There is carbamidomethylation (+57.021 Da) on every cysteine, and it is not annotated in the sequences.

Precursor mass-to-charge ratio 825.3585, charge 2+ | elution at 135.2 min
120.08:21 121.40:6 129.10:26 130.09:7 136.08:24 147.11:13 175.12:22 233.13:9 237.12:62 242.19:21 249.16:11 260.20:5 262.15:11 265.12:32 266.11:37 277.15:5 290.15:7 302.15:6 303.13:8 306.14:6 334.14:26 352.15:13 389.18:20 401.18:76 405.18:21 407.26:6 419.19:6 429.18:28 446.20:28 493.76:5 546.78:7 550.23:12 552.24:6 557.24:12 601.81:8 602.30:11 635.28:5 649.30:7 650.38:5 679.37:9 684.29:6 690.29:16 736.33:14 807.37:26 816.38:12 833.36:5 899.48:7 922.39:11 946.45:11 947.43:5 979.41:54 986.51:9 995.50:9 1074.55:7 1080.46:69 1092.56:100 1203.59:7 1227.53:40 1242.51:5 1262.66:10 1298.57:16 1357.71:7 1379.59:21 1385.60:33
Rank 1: TYSAFTGDASVMEDR
Est. probability: 0.99
Other candidates: -
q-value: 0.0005
Precursor neutral mass: 1648.702 Da
Cleavage: one end was not made by the enzyme
Order taken from the database: T1-Y2
Fragment matches: 175.12 (y1), 290.15 (y2), 419.19 (y3), 550.23 (y4), 649.30 (y5), 736.33 (y6), 807.37 (y7), 922.39 (y8), 979.41 (y9), 1080.46 (y10), 1227.53 (y11), 1298.57 (y12), 1385.60 (y13), 265.12 (b2), 352.15 (b3), 401.18 (y3-H2O), 684.29 (y13-H2O²⁺), 334.14 (b3-H2O), 405.18 (b4-H2O), 552.24 (b5-H2O), 237.12 (a2), 306.14 (int SAF), 120.08 (F immonium), 136.08 (Y immonium)

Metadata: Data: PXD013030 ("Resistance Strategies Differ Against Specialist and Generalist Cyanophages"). Conditions of this sample: organism: Synechococcus; treatment: cyanophage infection. Proteins were proteolysed with trypsin. Fragment spectra were generated by HCD and measured on Q Exactive.